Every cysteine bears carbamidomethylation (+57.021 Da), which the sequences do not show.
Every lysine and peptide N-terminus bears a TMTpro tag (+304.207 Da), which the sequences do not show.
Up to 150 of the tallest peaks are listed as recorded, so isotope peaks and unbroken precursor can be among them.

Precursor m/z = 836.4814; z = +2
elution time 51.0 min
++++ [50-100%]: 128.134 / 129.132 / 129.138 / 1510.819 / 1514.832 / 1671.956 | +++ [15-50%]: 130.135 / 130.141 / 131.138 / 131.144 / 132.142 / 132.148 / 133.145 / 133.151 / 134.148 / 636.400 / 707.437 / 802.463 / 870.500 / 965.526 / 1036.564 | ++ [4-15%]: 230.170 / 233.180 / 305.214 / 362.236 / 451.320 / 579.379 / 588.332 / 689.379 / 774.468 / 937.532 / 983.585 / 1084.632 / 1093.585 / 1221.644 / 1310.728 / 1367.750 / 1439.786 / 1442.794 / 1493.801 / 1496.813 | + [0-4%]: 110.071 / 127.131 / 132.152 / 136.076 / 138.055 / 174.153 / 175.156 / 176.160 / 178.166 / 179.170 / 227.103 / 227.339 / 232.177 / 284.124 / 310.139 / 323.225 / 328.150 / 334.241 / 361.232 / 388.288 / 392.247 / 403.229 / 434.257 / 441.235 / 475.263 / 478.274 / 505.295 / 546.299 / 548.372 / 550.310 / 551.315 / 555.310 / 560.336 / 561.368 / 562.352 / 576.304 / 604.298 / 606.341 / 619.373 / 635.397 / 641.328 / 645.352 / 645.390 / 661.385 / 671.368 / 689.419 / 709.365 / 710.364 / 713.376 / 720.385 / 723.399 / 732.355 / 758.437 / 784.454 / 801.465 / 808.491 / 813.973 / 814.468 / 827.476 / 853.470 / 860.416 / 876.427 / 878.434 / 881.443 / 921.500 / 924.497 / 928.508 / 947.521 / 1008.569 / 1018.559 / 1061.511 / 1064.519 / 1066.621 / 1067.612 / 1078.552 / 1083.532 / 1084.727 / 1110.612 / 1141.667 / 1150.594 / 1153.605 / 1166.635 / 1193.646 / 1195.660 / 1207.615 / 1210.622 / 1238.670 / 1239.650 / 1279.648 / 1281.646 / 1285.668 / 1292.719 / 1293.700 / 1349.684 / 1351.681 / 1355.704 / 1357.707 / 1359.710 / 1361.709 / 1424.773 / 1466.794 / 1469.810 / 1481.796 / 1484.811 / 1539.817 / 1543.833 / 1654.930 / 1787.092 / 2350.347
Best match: GPETLYAGQK
Est. probability: 0.99
Elemental formula: C63[13C]14H124N14[15N]4O22; Theoretical neutral mass: 1670.9489 Da; Cleavages seen: 8 of 9; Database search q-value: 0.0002
Peak assignments: 451.320 = y1; 579.379 = y2; 636.400 = y3; 707.437 = y4; 870.500 = y5; 983.585 = y6; 1084.632 = y7; 1310.728 = y9; 362.236 = b1; 588.332 = b3; 689.379 = b4; 802.463 = b5; 965.526 = b6; 1036.564 = b7; 1093.585 = b8; 1221.644 = b9; 561.368 = y2-H2O; 562.352 = y2-NH3; 619.373 = y3-NH3; 853.470 = y5-NH3; 1066.621 = y7-H2O; 1195.660 = y8-H2O; 1292.719 = y9-H2O; 1293.700 = y9-NH3; 671.368 = b4-H2O; 784.454 = b5-H2O; 947.521 = b6-H2O; 1018.559 = b7-H2O; 334.241 = a1; 560.336 = a3; 661.385 = a4; 774.468 = a5; 937.532 = a6; 1008.569 = a7; 1193.646 = a9; 827.476 = p-H2O^2+; 1671.956 = p; 310.139 = int(PET-H2O); 328.150 = int(PET); 441.235 = int(PETL); 604.298 = int(PETLY); 136.076 = Y immonium; 305.214 = intact tag; 127.131 = reporter ion; 128.134 = reporter ion; 129.132 = reporter ion; 129.138 = reporter ion; 130.135 = reporter ion; 130.141 = reporter ion; 131.138 = reporter ion; 131.144 = reporter ion; 132.142 = reporter ion; 132.148 = reporter ion; 132.152 = reporter ion; 133.145 = reporter ion; 133.151 = reporter ion; 134.148 = reporter ion

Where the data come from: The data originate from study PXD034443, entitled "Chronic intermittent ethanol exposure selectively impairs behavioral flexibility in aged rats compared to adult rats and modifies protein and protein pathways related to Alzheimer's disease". Species of origin: Rattus norvegicus. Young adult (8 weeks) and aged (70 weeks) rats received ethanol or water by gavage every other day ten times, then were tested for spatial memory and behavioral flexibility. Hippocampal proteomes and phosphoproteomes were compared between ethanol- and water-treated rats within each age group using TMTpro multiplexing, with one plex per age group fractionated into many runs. Sample conditions: material: hippocampus; time: aged (70 weeks old at start); tmt mix: ethanol gavage and water gavage rats; fraction: 4. Protease: trypsin. Instrument | Q Exactive HF.